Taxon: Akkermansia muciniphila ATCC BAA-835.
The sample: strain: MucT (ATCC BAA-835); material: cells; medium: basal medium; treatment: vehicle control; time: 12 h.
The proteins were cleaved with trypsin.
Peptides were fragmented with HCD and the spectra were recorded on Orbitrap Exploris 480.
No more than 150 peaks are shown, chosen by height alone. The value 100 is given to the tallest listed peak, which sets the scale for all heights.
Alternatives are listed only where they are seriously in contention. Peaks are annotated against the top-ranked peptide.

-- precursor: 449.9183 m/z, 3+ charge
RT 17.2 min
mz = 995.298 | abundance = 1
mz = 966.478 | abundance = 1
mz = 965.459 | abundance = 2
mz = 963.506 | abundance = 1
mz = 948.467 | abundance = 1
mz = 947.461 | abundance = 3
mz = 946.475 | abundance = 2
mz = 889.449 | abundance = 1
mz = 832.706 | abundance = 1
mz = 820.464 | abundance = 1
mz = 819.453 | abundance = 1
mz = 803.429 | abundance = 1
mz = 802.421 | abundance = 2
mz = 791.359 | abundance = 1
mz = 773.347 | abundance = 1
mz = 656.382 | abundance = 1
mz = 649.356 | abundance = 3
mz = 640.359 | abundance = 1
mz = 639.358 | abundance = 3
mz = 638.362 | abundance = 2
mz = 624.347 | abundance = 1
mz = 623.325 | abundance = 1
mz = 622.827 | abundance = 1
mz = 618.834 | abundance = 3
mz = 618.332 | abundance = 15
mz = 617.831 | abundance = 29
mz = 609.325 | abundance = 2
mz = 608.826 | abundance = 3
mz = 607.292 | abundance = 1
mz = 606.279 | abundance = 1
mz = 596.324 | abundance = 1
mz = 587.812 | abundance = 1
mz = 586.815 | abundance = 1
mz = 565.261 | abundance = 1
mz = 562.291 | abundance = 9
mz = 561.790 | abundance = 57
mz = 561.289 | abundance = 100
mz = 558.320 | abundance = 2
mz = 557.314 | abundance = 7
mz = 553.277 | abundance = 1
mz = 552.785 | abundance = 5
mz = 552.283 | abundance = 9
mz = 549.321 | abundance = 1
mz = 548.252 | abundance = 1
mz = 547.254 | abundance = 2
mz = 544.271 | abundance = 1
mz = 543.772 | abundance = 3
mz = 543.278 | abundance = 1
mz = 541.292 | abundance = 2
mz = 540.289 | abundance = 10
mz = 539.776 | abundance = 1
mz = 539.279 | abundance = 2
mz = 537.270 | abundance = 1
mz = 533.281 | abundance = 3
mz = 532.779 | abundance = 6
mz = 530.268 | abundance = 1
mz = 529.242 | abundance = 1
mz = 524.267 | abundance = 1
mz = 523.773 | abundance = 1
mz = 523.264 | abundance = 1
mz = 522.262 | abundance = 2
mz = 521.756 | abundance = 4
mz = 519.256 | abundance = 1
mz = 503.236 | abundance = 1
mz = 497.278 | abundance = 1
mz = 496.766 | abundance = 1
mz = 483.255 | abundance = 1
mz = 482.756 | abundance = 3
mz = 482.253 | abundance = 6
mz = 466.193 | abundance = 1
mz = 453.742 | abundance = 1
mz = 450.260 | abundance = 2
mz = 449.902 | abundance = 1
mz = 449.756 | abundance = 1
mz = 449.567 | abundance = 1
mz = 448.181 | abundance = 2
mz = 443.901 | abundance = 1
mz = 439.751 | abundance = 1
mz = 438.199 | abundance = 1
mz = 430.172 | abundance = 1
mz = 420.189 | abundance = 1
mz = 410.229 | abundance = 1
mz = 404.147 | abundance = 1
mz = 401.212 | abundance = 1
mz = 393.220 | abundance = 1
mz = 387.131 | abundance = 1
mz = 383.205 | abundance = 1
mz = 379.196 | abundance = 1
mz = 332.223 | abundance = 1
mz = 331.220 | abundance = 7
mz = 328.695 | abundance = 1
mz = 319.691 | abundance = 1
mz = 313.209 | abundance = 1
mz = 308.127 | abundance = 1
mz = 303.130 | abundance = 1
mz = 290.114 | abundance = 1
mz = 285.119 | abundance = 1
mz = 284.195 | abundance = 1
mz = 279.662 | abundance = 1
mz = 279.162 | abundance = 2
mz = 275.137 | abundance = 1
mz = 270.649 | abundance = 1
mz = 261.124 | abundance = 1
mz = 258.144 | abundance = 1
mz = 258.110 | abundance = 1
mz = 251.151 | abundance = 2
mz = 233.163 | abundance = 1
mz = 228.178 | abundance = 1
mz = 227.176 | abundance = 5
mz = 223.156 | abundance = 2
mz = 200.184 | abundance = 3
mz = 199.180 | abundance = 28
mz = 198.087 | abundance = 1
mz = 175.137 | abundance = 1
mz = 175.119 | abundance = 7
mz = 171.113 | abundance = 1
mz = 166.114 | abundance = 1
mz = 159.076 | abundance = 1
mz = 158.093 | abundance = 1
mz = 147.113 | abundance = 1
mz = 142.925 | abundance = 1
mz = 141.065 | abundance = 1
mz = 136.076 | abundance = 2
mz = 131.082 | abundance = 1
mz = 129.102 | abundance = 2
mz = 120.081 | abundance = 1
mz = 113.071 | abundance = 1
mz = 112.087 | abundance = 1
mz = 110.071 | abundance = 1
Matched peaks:
  112.09 imm. R-NH3
  131.08 GT-CO internal
  136.08 imm. Y
  141.07 GT-H2O internal
  158.09 y1-NH3
  159.08 GT internal
  166.11 y2++
  171.11 IG internal
  175.12 y1
  199.18 a2
  200.18 a2 13C
  227.18 b2
  228.18 b2 13C
  270.65 y4-NH3++
  279.16 y4++
  279.66 y4++ 13C
  284.20 b3
  290.11 GSY-H2O internal
  303.13 GTGS internal
  308.13 GSY internal
  313.21 y2-H2O
  319.69 y5-H2O++
  328.70 y5++
  331.22 y2
  332.22 y2 13C
  383.21 PER internal
  410.23 y6++
  453.74 y7++
  482.25 y8++
  482.76 y8++ 13C
  483.26 y8++ 13C2
  523.77 y9-H2O++
  524.27 y9-NH3++
  532.78 y9++
  533.28 y9++ 13C
  540.29 y4-NH3
  541.29 y4-NH3 13C
  552.28 y10-H2O++
  552.79 y10-H2O++ 13C
  557.31 y4
  558.32 y4 13C
  561.29 y10++
  561.79 y10++ 13C
  562.29 y10++ 13C2
  608.83 y11-H2O++
  609.33 y11-H2O++ 13C
  617.83 y11++
  618.33 y11++ 13C
  618.83 y11++ 13C2
  639.36 y5-NH3
  640.36 y5-NH3 13C
  656.38 y5
  802.42 y6-NH3
  803.43 y6-NH3 13C
  819.45 y6
  820.46 y6 13C
  889.45 y7-NH3
  946.48 y8-NH3
  963.51 y8
Candidate: IIGTGSYVPERR
Match confidence: 99%
Modified residues: none
Molecular formula: C59H98N18O18
Precursor error: +1.8 ppm
Explained intensity: 83%
Bonds covered: 10 of 11
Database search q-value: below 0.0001
Protein: Beta-ketoacyl-[acyl-carrier-protein] synthase III (fabH, B2UPJ0)
Location: 16-27
Organism: Akkermansia muciniphila
Precursor neutral mass: 1346.733 Da
Residues the ladder does not order: P9-E10